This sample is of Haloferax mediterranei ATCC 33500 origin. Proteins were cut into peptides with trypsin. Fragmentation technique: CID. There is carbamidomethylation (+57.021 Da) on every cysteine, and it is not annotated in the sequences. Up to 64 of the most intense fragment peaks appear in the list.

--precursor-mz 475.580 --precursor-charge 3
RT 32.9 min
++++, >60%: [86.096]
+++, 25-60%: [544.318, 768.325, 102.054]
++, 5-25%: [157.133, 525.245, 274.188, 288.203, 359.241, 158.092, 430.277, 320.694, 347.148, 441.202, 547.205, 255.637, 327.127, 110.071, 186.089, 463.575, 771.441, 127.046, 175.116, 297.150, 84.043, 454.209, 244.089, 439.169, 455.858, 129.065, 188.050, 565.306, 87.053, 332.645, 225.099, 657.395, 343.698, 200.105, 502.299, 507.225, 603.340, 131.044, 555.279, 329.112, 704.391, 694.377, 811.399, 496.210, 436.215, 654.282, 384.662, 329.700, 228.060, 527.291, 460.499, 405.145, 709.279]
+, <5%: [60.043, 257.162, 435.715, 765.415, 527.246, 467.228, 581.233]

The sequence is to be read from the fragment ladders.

The 3+ precursor at m/z 475.580 corresponds to a neutral mass of 1423.718 Da.

Stepping through the y ions from the C-terminus, beginning from water plus a proton (19.018):
y1 175.116: +156.098 = R
y2 288.203: +113.087 = L/I
y3 359.241: +71.038 = A
y4 430.277: +71.036 = A
y5 544.318: +114.041 = N
y6 657.395: +113.077 = L/I
y ion 771.441: +114.046 = a mass that would fit N, or G + G
What is left from the last y ion to MH+: 653.28 = a gap that this step does not resolve

Beginning at a proton (1.007), read the b ions from the N-terminus:
b2 225.099: +224.092 = a gap consistent with H + S
b ion 454.209: +229.110 = a gap consistent with Q + T
b ion 525.245: +71.036 = A
b ion 654.282: +129.037 = E
b ion 768.325: +114.043 = a mass that would fit N, or G + G

From these steps alone: <gap 224.092><gap 229.110>AE<gap 114.043>LNAALR. L stands for leucine or isoleucine, which have the same mass.

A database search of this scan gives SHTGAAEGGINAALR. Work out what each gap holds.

- SH: calculated 224.091, observed 224.092
- TGA: calculated 229.106, observed 229.110
- GG: calculated 114.043, observed 114.043
Its calculated mass is 1423.717 Da, and the precursor gives 1423.718.

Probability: 0.99
Fragment matches: 84.043: Imm-E-H2O, 86.096: Imm-L/I, 102.054: Imm-E, 110.071: Imm-H, 129.065: internal GA, 158.092: y1-NH3, 175.116: y1, 225.099: b2, 288.203: y2, 320.694: y6-NH3(2+), 347.148: b8-H2O(2+), 359.241: y3, 384.662: b9(2+), 430.277: y4, 441.202: b10(2+), 454.209: b5, 507.225: b6-H2O, 525.245: b6, 527.291: y5-NH3, 544.318: y5, 654.282: b7, 657.395: y6, 768.325: b9, 771.441: y8